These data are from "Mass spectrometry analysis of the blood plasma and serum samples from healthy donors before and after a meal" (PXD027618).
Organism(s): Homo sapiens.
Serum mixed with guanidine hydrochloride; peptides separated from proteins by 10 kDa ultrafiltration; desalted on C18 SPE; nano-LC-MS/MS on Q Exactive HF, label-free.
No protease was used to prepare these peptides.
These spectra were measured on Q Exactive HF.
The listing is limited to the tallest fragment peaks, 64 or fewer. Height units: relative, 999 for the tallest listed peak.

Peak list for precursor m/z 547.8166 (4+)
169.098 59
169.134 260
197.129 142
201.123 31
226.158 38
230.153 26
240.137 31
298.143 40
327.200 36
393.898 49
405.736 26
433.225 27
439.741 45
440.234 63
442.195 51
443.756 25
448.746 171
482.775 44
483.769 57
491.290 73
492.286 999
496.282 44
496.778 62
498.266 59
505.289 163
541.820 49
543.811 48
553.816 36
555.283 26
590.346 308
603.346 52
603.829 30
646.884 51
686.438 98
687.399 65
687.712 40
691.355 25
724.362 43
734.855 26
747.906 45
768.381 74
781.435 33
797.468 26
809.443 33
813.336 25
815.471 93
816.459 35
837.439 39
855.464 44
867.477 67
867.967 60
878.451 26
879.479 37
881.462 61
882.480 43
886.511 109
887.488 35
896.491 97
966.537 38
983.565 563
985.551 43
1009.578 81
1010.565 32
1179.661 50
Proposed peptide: KPTKPAASDLPVPAEGVRNIK (0.99)
Formula: C97H166N28O29 | Theoretical neutral mass: 2187.2376 Da | Precursor error: -0.1 ppm | Cleavages seen: 11 of 20 | Species: Homo sapiens | Neutral mass: 2187.237 Da
Annotated peaks:
492.286 y9(2+)
983.565 y9
590.346 y11(2+)
169.134 int. PV-28
448.746 b9(2+)
505.289 b10(2+)
197.129 int. PV
886.511 y8
686.438 y6
896.491 b9
815.471 y7
1009.578 b10
867.477 y17(2+)
687.399 b14(2+)
440.234 b9-17(2+)
496.778 b10-17(2+)
169.098 int. PA
483.769 y9-17(2+)
603.346 b12(2+)
646.884 y12(2+)
442.195 int. PAASD
393.898 y11(3+)
541.820 y10(2+)
747.906 y14(2+)
439.741 b9-18(2+)
496.282 b10-18(2+)
298.143 int. PAE
226.158 b2
966.537 y9-17
327.200 b3
553.816 b11(2+)
240.137 int. PAA
797.468 y7-18
443.756 y8(2+)